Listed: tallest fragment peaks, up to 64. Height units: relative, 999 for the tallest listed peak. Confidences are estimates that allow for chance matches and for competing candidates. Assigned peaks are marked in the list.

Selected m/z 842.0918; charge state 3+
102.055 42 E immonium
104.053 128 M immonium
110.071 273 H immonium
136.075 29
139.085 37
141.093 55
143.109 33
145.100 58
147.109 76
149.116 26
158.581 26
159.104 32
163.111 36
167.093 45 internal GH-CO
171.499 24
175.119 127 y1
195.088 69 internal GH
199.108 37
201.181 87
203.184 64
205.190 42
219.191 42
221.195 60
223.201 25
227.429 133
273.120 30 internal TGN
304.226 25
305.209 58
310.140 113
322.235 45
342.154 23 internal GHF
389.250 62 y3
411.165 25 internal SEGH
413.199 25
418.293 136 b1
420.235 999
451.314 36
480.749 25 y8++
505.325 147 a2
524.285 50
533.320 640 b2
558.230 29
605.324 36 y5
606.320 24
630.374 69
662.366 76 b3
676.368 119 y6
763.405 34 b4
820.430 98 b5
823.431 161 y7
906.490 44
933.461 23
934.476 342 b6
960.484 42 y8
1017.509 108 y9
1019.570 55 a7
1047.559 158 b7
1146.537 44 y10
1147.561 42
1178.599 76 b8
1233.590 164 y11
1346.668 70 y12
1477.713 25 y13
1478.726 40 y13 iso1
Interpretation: (+304.21)-LDETGNLMISEGHFASETIR [99%]
Mods: an iTRAQ 8-plex tag on the N-terminus
Monoisotopic mass: 2523.2582 Da
Bonds covered: 17 of 19
Neutral mass: 2523.254 Da
Order not shown by the fragments: S16-E17, T18-I19

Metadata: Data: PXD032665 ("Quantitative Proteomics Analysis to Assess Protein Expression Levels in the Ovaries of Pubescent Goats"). The sample is from Capra hircus. Sample conditions: strain: Anhui white goat; material: ovary; itraq mix: prepubertal and pubertal ovaries. The digestion used trypsin. The instrument used was Q Exactive HF.